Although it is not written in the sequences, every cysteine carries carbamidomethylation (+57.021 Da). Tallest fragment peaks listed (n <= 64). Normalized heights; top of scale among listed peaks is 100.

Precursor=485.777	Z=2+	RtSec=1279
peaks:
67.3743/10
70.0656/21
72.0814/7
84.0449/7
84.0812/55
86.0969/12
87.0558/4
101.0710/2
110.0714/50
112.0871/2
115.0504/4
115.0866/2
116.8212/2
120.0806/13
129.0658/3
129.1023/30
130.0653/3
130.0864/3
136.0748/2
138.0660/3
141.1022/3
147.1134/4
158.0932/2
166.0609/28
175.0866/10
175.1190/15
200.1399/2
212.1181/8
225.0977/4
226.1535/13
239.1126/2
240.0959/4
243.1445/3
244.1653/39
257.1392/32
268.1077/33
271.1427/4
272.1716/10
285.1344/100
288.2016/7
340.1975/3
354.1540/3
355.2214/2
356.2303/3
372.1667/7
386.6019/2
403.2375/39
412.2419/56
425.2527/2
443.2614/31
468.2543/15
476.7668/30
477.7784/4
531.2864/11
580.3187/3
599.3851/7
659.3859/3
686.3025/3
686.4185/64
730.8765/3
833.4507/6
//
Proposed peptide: FHSLK(+114.04)PK
Estimated probability: 0.95
Other contenders: none found
Formula: C45H71N13O11
Share of listed intensity explained: 73%
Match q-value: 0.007
Neutral mass: 969.539 Da
Order not shown by the fragments: L4-K5
Peak identities: 147.1134 (y1), 244.1653 (y2), 599.3851 (y4), 686.4185 (y5), 412.2419 (y6++), 285.1344 (b2), 372.1667 (b3), 129.1023 (y1-H2O), 130.0864 (y1-NH3), 226.1535 (y2-H2O), 403.2375 (y6-H2O++), 354.1540 (b3-H2O), 257.1392 (a2), 476.7668 (prec-H2O++), 225.0977 (HS internal), 340.1975 (K(+114.04)P internal), 356.2303 (LK(+114.04) internal), 425.2527 (SLK(+114.04)-H2O internal), 443.2614 (SLK(+114.04) internal), 580.3187 (HSLK(+114.04) internal), 70.0656 (imm(P)), 84.0812 (imm(K-NH3)), 86.0969 (imm(L/I)), 110.0714 (imm(H)), 120.0806 (imm(F))

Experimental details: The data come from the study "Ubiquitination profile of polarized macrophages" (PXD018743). The sample under study is from Mus musculus. Conditions of this sample: material: macrophages; treatment: lipopolysaccharide; extract: K-ε-GG ubiquitin remnant peptide enrichment. Cleaved with trypsin. Which instrument and fragmentation? Q Exactive and HCD.